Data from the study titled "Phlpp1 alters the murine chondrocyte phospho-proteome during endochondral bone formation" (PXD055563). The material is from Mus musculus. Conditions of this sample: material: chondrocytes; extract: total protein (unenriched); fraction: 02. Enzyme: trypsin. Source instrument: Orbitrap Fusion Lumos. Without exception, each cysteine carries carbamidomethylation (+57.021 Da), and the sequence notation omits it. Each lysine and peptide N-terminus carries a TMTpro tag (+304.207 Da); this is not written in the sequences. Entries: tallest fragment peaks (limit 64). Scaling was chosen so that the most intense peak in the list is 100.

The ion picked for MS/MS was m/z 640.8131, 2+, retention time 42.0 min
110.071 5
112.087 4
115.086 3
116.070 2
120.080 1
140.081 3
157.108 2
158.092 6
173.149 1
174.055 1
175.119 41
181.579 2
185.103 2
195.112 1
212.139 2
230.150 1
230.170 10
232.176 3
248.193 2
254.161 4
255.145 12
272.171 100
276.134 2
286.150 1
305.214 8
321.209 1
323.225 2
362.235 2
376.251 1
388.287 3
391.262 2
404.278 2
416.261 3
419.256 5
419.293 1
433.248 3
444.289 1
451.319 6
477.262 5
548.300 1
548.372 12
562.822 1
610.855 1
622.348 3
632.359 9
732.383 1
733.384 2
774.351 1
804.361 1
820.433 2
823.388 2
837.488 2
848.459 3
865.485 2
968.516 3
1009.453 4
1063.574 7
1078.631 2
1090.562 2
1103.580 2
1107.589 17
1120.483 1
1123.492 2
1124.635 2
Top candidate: GDAGW(diox)ADPR 0.85
Modified residues: dioxidation on W5
Theoretical neutral mass: 1279.6118 Da
Error: -0.1 ppm
Explained intensity: 57%
Backbone bonds with an ion: 6 of 8
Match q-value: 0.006
Protein: Inhibitor of nuclear factor kappa-B kinase-interacting protein (Ikbip, Q9DBZ1)
Protein positions: 33-41
Protein's organism: Mus musculus
Peaks accounted for: [(272.17, "y2"), (175.12, "y1"), (255.15, "y2-17"), (305.21, "intact tag"), (158.09, "y1-17"), (477.26, "b2"), (1009.45, "b7"), (112.09, "Imm-R-17"), (254.16, "y2-18"), (362.24, "b1"), (157.11, "y1-18"), (823.39, "b5"), (548.30, "b3"), (804.36, "y7")]